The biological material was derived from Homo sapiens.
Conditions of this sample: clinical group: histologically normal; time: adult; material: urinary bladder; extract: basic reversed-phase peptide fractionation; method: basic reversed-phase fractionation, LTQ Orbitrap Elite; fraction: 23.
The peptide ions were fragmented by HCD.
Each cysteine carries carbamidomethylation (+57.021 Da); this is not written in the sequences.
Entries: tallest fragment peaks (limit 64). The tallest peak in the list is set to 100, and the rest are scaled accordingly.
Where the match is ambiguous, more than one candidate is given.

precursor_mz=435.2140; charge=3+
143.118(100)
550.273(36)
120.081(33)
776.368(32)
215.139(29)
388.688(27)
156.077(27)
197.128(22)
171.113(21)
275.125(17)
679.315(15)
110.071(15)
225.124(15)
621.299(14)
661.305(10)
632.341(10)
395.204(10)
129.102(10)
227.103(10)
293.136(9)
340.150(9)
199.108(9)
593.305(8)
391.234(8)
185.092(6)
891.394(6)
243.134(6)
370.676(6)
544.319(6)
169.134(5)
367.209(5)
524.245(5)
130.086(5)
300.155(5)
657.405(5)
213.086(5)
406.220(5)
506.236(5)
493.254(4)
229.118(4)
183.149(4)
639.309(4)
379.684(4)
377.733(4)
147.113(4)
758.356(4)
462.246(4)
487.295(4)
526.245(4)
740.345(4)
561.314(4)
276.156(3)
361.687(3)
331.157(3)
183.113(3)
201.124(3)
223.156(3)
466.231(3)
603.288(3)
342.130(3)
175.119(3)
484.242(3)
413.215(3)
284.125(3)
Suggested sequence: GLELDPEGSLHH (confidence 99%)
Modified residues: none; Precursor mass error: -0.2 ppm; Protein: Integrin alpha-5 (ITGA5, P08648); Protein positions: 879-890; Measured neutral mass: 1302.620 Da
What each peak is:
| m/z | ion |
|---|---|
| 110.071 | imm. H |
| 143.118 | a2 |
| 156.077 | y1 |
| 171.113 | b2 |
| 183.113 | internal SL-H2O |
| 185.092 | internal DP-CO |
| 199.108 | internal PE-CO |
| 201.124 | internal SL |
| 213.086 | internal DP |
| 215.139 | internal LE-CO |
| 225.124 | internal LE-H2O |
| 227.103 | internal PE |
| 229.118 | internal LD |
| 243.134 | internal LE |
| 275.125 | y2-H2O |
| 284.125 | internal PEG |
| 293.136 | y2 |
| 300.155 | b3 |
| 331.157 | y6-H2O^2 |
| 342.130 | internal DPE |
| 379.684 | y7-H2O^2 |
| 388.688 | y7^2 |
| 395.204 | internal GSLH |
| 406.220 | y3 |
| 484.242 | internal PEGSL |
| 493.254 | y4 |
| 550.273 | y5 |
| 621.299 | internal PEGSLH |
| 661.305 | y6-H2O |
| 679.315 | y6 |
| 758.356 | y7-H2O |
| 776.368 | y7 |
| 891.394 | y8 |